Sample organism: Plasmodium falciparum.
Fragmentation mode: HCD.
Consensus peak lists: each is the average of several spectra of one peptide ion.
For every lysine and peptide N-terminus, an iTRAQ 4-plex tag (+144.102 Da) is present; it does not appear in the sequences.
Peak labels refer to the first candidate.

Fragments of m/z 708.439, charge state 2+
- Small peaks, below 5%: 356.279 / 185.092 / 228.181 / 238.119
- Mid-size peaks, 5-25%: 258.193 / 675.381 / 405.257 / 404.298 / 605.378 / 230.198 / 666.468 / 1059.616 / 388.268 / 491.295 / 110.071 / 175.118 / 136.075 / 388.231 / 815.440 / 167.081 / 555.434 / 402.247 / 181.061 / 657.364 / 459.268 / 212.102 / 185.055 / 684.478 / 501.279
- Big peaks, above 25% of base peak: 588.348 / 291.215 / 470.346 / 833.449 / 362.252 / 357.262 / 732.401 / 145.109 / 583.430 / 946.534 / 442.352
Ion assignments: 291.215 y1, 362.252 y2, 491.295 y3, 588.348 y4, 675.381 y5, 732.401 y6, 833.449 y7, 946.534 y8, 1059.616 y9, 258.193 b1, 357.262 b2, 470.346 b3, 583.430 b4, 684.478 b5, 657.364 y5-H2O, 815.440 y7-H2O, 666.468 b5-H2O, 230.198 a1, 442.352 a3, 555.434 a4, 167.081 int(SP-H2O), 185.092 int(SP), 145.109 cleaved tag
Top candidate: LVLITGSPEAK (99%)
Modifications: only the fixed ones; Chemical formula: C59[13C]6H114N14[15N]2O18; Monoisotopic mass: 1414.8639 Da; Bond coverage: 10 of 10; Stretches of unproven order: none